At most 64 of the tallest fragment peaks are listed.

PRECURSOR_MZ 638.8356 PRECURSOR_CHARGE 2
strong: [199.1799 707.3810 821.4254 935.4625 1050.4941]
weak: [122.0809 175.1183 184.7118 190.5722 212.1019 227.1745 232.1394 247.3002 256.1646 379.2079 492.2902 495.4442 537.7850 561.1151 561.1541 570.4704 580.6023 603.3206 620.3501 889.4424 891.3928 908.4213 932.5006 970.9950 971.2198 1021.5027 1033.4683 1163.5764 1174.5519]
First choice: LIDNNSQIFGR (secure, 99%)
Theoretical neutral mass: 1275.6571 Da
Mass error: -0.4 ppm
Matched intensity: 76%
Backbone bonds with an ion: 10 of 10
From protein: RNA binding protein (SS50377_15718, V6LJ84)
Measured neutral mass: 1275.657 Da
Order not fixed by the main ion series: none
Identified fragments:
1050.4941: y9
199.1799: a2
935.4625: y8
707.3810: y6
821.4254: y7
379.2079: y3
492.2902: y4
1033.4683: y9-NH3
232.1394: y2
620.3501: y5
227.1745: b2
175.1183: y1
1163.5764: y10
603.3206: y5-NH3

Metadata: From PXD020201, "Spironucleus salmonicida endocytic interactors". Taxonomy: Spironucleus salmonicida. The proteins were cleaved with trypsin. MS used: Orbitrap Fusion Lumos.